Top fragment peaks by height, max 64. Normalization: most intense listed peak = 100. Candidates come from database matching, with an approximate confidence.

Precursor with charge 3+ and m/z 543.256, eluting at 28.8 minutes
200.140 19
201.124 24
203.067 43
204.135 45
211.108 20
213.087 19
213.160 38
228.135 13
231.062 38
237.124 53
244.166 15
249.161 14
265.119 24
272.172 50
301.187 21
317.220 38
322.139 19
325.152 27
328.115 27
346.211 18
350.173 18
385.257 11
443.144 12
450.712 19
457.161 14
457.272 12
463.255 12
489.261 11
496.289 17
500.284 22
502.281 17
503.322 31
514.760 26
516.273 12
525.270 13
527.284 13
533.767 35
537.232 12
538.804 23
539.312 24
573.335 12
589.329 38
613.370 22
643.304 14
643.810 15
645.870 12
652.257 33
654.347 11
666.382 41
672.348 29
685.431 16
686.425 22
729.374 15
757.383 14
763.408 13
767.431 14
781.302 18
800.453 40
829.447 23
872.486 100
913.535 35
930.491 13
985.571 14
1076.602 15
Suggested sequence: QVDPDDEYYK[Carboxymethyl]IGK
Estimated confidence: medium
Other contenders: -
Observed mass: 1626.746 Da
Fragment assignments: 204.135 (y2), 666.382 (y5), 317.220 (y3), 652.257 (b6-H2O), 503.322 (y4), 328.115 (int(DPD)), 325.152 (b3-H2O), 829.447 (y6), 211.108 (b2-NH3), 200.140 (a2), 781.302 (b7-H2O), 643.810 (y10 2+ isotope), 457.161 (int(PDDE)), 643.304 (y10 2+), 228.135 (b2), 537.232 (b5-H2O), 443.144 (int(DPDD)), 463.255 (int(YK[Carboxymethyl]I))

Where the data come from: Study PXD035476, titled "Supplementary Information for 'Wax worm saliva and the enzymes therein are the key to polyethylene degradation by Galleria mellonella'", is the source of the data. The sample derives from Galleria mellonella. Sample conditions: material: saliva; time: larva; medium: beeswax. The proteins were cleaved with trypsin. Mass spectrometer: Q Exactive HF.